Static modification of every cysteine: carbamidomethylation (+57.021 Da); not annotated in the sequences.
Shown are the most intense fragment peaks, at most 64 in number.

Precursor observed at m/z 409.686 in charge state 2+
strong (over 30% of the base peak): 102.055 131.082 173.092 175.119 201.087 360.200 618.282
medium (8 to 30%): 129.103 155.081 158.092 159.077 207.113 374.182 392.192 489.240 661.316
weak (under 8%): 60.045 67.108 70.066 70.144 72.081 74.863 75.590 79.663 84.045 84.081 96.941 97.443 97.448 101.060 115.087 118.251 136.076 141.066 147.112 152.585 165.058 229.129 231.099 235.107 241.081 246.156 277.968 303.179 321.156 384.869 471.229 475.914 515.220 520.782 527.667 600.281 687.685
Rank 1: AEEEGGAR (0.99)
Calculated mass: 817.3566 Da
Explained intensity: 58%
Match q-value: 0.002
Protein: Myosin-14 (Myh14, Q6URW6)
Observed mass: 817.357 Da
Peak assignments: [(175.119, "y1"), (173.092, "a2"), (618.282, "y6"), (201.087, "b2"), (360.200, "y4"), (102.055, "imm. E"), (489.240, "y5"), (158.092, "y1-NH3"), (246.156, "y2"), (229.129, "y2-NH3"), (84.045, "imm. E-H2O"), (471.229, "y5-H2O"), (303.179, "y3")]

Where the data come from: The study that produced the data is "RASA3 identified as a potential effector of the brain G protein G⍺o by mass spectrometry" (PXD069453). The specimen is from Mus musculus. Experimental condition: material: whole brain lysate immunoprecipitate; treatment: anti-Gαo IP, GTPγS; dose: 100 µM nucleotide; extract: gel plug in-gel tryptic digest. The protease used was trypsin. Peptides were fragmented with HCD and the spectra were recorded on Q Exactive Plus.